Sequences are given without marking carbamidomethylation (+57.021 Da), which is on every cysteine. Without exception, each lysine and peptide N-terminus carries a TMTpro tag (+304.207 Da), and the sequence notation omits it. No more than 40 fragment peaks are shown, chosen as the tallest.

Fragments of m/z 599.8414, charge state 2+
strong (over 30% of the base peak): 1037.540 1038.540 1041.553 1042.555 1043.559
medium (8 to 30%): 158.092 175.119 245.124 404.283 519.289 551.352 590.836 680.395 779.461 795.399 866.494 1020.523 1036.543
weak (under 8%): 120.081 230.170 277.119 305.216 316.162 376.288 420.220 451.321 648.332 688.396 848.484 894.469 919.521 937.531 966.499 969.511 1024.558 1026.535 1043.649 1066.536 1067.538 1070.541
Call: VFEVSASR
Estimated probability: 0.99
Other possibilities: none close
Elemental formula: C47[13C]7H88N12[15N]2O16; Monoisotopic mass: 1197.6678 Da; Precursor error: +0.4 ppm; Bonds covered: 7 of 7; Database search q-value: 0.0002; Protein match: Leucine--tRNA ligase, cytoplasmic (Lars1, Q8BMJ2); Location: 29-36; Protein's organism: Mus musculus; Measured neutral mass: 1197.668 Da
Fragment annotation: imm F at 120.081; y1-NH3 at 158.092; y1 at 175.119; y2-NH3 at 245.124; cleaved tag at 305.216; y3-NH3 at 316.162; a1 at 376.288; b1 at 404.283; y4 at 420.220; y5 at 519.289; b2 at 551.352; precursor-H2O++ at 590.836; y6 at 648.332; b3 at 680.395; b4 at 779.461; y7 at 795.399; b5-H2O at 848.484; b5 at 866.494; b6-H2O at 919.521; b6 at 937.531; b7 at 1024.558

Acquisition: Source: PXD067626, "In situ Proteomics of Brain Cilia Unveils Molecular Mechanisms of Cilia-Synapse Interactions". Source species: Mus musculus. Recorded for this sample: extract: streptavidin-enriched biotinylated proteins; fraction: fraction 6. For digestion, trypsin was used. Note that fragmentation was by HCD.